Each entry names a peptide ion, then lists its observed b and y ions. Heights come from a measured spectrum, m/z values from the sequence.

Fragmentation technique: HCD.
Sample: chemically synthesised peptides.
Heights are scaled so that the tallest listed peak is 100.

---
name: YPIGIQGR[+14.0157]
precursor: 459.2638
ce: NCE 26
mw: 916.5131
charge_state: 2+
Mz: [246.156, 261.123, 329.206, 374.207, 377.732, 431.229, 487.299, 544.313, 657.404, 754.457]
intensity: [2, 20, 5, 14, 100, 2, 5, 65, 37, 10]
ion: ["y2+", "b2+", "y6++", "b3+", "y7++", "b4+", "y4+", "b5+", "y6+", "y7+"]

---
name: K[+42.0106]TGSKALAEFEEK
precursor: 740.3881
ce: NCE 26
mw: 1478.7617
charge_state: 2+
Mz: [147.113, 272.160, 276.155, 329.182, 405.198, 416.214, 464.759, 538.293, 544.309, 552.266, 602.814, 604.812, 615.346, 655.335, 667.335, 681.309, 728.430, 752.346, 799.467, 865.430, 928.510, 936.467, 1064.562, 1075.578, 1204.621, 1208.616, 1309.663, 1333.663]
intensity: [74, 45, 88, 13, 12, 30, 7, 15, 11, 68, 32, 35, 32, 67, 12, 34, 30, 54, 29, 29, 68, 74, 48, 32, 87, 100, 26, 48]
ion: ["y1+", "b2+", "y2+", "b3+", "y3+", "b4+", "b9++", "b10++", "b5+", "y4+", "b11++", "y11++", "b6+", "y12++", "b12++", "y5+", "b7+", "y6+", "b8+", "y7+", "b9+", "y8+", "y9+", "b10+", "b11+", "y11+", "y12+", "b12+"]

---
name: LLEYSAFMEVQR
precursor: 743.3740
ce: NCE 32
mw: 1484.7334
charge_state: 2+
Mz: [175.119, 227.175, 303.178, 356.218, 402.246, 531.289, 662.329, 809.397, 880.435, 955.459, 967.467, 1130.530, 1259.573, 1372.657]
intensity: [33, 99, 11, 47, 16, 27, 51, 65, 43, 12, 100, 72, 73, 7]
ion: ["y1+", "b2+", "y2+", "b3+", "y3+", "y4+", "y5+", "y6+", "y7+", "b8+", "y8+", "y9+", "y10+", "y11+"]

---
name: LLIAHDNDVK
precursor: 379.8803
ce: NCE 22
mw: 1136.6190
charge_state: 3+
Mz: [147.113, 227.175, 246.181, 364.172, 399.691, 446.730, 456.233, 475.251, 512.775, 590.278, 727.337, 798.374]
intensity: [12, 23, 51, 31, 32, 2, 100, 3, 66, 8, 11, 14]
ion: ["y1+", "b2+", "y2+", "y6++", "y7++", "b8++", "y8++", "y4+", "y9++", "y5+", "y6+", "y7+"]